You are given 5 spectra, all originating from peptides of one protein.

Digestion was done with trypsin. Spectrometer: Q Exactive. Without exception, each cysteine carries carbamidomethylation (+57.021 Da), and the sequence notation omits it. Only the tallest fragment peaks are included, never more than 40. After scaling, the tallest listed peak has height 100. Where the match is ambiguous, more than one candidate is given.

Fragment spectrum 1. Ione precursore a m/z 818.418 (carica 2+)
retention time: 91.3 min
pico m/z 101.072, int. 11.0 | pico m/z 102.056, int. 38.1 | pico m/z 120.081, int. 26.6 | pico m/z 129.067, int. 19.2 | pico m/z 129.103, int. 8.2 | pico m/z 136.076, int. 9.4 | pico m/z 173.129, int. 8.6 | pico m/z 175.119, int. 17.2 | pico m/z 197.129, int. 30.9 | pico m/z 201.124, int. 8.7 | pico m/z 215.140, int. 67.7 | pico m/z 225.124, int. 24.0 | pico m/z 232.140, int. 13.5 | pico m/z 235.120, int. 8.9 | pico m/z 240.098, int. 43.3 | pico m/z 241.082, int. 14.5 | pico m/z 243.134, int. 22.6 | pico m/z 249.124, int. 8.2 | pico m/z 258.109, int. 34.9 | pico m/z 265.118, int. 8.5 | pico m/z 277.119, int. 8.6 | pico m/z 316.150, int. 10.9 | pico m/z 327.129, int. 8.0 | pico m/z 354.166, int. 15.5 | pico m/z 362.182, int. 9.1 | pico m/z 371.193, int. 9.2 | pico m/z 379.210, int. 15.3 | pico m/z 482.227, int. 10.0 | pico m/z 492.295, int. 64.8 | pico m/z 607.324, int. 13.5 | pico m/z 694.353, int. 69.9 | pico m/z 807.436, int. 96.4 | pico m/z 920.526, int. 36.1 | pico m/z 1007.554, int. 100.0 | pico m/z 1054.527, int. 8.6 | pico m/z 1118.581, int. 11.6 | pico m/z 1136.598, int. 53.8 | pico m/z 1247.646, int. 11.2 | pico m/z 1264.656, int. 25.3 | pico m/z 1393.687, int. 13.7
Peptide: ELEQESIISDLFGR, firm
Ion assignments: 101.07 -> immonium Q, 102.06 -> a1, 120.08 -> immonium F, 173.13 -> int. SI-CO, 175.12 -> y1, 201.12 -> int. SI, 215.14 -> a2, 225.12 -> b2-H2O, 232.14 -> y2, 240.10 -> int. EQ-H2O, 243.13 -> b2, 258.11 -> int. EQ, 316.15 -> int. ISD, 354.17 -> b3-H2O, 362.18 -> y3-NH3, 371.19 -> int. LEQ, 379.21 -> y3, 482.23 -> b4-H2O, 492.30 -> y4, 607.32 -> y5, 694.35 -> y6, 807.44 -> y7, 920.53 -> y8, 1007.55 -> y9, 1118.58 -> y10-H2O, 1136.60 -> y10, 1264.66 -> y11, 1393.69 -> y12

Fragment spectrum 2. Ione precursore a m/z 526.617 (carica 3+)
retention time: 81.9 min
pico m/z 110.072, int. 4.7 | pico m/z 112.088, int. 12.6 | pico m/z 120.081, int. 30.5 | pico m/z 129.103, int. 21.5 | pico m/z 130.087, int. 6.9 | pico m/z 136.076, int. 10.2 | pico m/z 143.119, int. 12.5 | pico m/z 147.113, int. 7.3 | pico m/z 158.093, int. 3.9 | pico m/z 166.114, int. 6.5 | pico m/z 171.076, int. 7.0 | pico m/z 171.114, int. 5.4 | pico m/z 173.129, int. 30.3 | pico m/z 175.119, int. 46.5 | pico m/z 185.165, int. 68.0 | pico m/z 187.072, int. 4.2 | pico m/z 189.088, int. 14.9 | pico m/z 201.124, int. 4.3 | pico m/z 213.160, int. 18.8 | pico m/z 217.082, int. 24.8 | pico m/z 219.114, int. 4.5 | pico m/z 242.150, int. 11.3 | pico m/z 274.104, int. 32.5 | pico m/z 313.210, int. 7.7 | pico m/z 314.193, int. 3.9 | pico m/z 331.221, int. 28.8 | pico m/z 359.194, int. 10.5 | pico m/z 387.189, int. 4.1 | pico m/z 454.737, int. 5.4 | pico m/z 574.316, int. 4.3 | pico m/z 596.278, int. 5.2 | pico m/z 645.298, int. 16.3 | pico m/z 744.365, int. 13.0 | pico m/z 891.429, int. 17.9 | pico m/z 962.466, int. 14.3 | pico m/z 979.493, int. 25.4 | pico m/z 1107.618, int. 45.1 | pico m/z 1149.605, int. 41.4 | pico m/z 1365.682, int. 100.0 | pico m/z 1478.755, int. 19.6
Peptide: VLSEGLAFVSEDRR, firm
Ion assignments: 112.09 -> immonium R-NH3, 120.08 -> immonium F, 143.12 -> int. GL-CO, 158.09 -> y1-NH3, 166.11 -> y2++, 171.11 -> int. GL, 173.13 -> int. LS-CO, 175.12 -> y1, 185.17 -> a2, 187.07 -> int. EG, 189.09 -> int. SE-CO, 201.12 -> int. LS, 213.16 -> b2, 217.08 -> int. SE, 219.11 -> int. AF, 242.15 -> int. GLA, 274.10 -> int. SEG, 313.21 -> y2-H2O, 314.19 -> y2-NH3, 331.22 -> y2, 387.19 -> int. LSEG, 454.74 -> y7++, 645.30 -> y5-NH3, 744.37 -> y6-NH3, 891.43 -> y7-NH3, 962.47 -> y8-NH3, 979.49 -> y8, 1149.61 -> y10, 1365.68 -> y12, 1478.76 -> y13

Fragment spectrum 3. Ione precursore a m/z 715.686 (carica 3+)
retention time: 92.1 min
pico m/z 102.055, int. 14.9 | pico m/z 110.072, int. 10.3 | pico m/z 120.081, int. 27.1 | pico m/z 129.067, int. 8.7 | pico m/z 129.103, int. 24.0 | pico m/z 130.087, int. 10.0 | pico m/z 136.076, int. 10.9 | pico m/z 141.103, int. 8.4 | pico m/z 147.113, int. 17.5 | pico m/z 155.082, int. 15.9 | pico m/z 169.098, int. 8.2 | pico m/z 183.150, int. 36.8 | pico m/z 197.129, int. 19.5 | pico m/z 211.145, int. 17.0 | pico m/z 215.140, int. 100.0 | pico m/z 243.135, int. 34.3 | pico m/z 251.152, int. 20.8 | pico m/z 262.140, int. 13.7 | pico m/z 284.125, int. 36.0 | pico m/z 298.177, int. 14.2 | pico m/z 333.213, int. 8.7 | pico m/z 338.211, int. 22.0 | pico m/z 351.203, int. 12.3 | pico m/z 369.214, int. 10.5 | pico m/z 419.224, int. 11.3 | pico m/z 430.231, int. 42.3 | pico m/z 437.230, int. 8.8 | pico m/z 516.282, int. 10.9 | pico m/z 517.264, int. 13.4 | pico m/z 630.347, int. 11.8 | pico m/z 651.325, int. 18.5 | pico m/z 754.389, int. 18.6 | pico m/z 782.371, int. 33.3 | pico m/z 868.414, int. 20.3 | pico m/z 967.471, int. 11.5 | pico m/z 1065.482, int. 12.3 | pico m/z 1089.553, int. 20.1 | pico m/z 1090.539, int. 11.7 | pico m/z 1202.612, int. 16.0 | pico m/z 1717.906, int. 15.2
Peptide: HLWVDMPGELVDDASFSVK, firm
Ion assignments: 102.06 -> immonium E, 110.07 -> immonium H, 120.08 -> immonium F, 129.10 -> y1-H2O, 130.09 -> y1-NH3, 147.11 -> y1, 251.15 -> b2, 284.13 -> int. PGE, 333.21 -> y3, 419.22 -> b3-H2O, 437.23 -> b3, 651.33 -> b5, 782.37 -> b6, 967.47 -> y9, 1065.48 -> b9

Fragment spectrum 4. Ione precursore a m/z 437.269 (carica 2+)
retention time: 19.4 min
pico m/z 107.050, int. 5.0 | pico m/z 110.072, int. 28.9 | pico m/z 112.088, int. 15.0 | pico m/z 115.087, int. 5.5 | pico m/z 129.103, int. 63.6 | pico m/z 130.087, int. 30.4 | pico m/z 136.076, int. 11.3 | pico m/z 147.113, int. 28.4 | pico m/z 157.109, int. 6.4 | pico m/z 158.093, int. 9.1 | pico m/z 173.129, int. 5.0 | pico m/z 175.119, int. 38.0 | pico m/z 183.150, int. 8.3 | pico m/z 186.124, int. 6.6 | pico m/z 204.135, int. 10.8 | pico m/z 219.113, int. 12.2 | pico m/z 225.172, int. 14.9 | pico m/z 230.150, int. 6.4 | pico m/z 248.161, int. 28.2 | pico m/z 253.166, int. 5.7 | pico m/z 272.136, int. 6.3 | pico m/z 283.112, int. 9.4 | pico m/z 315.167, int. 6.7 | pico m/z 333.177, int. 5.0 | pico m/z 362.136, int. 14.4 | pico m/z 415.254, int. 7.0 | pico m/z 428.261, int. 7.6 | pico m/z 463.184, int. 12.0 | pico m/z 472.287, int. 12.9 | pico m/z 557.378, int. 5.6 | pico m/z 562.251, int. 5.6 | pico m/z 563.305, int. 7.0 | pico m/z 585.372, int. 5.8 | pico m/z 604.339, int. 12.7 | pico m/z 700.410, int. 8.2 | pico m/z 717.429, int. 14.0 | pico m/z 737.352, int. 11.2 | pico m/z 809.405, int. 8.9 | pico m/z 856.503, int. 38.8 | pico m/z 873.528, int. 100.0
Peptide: RLTTLNR, firm
Ion assignments: 112.09 -> immonium R-NH3, 157.11 -> y1-H2O, 158.09 -> y1-NH3, 175.12 -> y1, 253.17 -> b2-NH3, 272.14 -> y2-NH3, 428.26 -> p-H2O++, 472.29 -> b4, 557.38 -> a5, 585.37 -> b5, 604.34 -> y5, 700.41 -> y6-NH3, 717.43 -> y6, 873.53 -> p

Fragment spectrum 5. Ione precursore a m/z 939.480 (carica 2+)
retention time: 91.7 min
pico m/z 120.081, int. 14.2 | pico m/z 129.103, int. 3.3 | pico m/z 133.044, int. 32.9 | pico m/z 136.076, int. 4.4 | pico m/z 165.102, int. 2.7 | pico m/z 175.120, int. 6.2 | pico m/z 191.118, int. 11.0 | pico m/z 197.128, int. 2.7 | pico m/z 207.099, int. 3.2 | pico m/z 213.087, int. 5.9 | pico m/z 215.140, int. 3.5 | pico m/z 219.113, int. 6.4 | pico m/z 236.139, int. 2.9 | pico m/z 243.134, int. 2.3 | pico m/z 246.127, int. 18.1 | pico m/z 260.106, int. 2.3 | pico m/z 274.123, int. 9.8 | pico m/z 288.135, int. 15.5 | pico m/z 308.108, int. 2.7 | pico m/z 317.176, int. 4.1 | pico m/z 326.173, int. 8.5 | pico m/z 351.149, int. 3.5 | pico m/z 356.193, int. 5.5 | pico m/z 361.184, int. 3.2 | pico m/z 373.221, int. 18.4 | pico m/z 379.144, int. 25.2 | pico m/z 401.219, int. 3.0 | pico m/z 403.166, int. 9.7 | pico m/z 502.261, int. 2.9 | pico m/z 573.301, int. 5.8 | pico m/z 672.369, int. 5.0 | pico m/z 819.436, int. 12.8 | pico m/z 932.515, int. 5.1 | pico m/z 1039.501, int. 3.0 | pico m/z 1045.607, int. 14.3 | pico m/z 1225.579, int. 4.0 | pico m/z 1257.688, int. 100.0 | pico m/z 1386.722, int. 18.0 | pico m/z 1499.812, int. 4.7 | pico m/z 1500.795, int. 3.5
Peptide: AFCLEPDLLFVAEPTR, firm
Ion assignments: 120.08 -> immonium F, 133.04 -> immonium C(cam), 175.12 -> y1, 191.12 -> a2, 213.09 -> int. PD, 215.14 -> int. LE-CO, 219.11 -> b2, 243.13 -> int. LE, 246.13 -> int. CL-CO, 274.12 -> int. CL, 308.11 -> int. FC, 326.17 -> int. PDL, 351.15 -> a3, 356.19 -> y3-NH3, 373.22 -> y3, 379.14 -> b3, 403.17 -> int. CLE, 502.26 -> y4, 573.30 -> y5, 672.37 -> y6, 819.44 -> y7, 932.52 -> y8, 1045.61 -> y9, 1257.69 -> y11, 1386.72 -> y12, 1499.81 -> y13

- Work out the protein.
  ABC transporter domain-containing protein (HMPREF9195_00035, A0AA87NUV6, Treponema medium).

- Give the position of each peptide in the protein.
  ELEQESIISDLFGR (113-126), RLTTLNR (127-133), HLWVDMPGELVDDASFSVK (282-300), VLSEGLAFVSEDRR (347-360), AFCLEPDLLFVAEPTR (440-455).

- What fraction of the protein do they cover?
  70 of 526 amino acid residues (13%).